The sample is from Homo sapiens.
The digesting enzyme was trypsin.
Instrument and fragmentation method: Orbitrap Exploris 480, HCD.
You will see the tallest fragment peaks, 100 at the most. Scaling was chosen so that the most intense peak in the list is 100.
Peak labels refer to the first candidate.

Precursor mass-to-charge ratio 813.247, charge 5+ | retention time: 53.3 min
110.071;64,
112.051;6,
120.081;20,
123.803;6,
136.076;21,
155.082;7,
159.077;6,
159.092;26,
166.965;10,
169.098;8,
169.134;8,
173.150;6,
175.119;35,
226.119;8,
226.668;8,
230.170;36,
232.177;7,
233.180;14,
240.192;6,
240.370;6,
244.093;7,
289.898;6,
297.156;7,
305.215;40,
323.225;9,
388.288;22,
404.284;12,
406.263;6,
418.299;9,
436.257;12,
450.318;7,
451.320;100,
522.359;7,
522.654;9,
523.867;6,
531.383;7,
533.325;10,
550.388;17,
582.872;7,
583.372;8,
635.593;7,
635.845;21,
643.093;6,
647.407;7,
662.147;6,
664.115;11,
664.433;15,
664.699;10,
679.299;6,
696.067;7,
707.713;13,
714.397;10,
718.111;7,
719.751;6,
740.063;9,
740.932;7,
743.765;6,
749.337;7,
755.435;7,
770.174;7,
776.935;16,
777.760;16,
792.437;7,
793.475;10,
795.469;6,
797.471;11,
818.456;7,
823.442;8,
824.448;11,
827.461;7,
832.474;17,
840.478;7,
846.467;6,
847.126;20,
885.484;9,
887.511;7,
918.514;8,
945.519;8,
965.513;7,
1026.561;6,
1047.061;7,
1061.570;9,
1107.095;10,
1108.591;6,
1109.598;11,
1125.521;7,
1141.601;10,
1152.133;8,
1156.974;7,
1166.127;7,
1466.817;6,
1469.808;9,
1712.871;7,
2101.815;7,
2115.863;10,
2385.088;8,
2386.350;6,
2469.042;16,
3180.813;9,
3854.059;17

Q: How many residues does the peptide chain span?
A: The peptide has 29 residues.

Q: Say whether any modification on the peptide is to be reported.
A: Yes, it is modified: a TMTpro tag on the N-terminus, a TMTpro tag on K4 and a TMTpro tag on K29.

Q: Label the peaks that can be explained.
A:
y1: 451.320
y2: 550.388
y3: 664.433
y4: 793.475
b1: 404.284
b5^2: 582.872
b8^2: 740.932
b9^2: 797.471
b13^3: 664.699
b14^3: 707.713
b15^2: 1109.598
b15^3: 740.063
b16^2: 1166.127
b16^3: 777.760
b17^3: 823.442
b18^3: 847.126
y3-17: 647.407
imm H: 110.071
cleaved tag: 305.215
b5^2 13C: 583.372

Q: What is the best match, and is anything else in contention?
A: (+304.21)-VGRK(+304.21)DGQMLPGEDEPLHALVTANTMENVK(+304.21) (confidence 99%)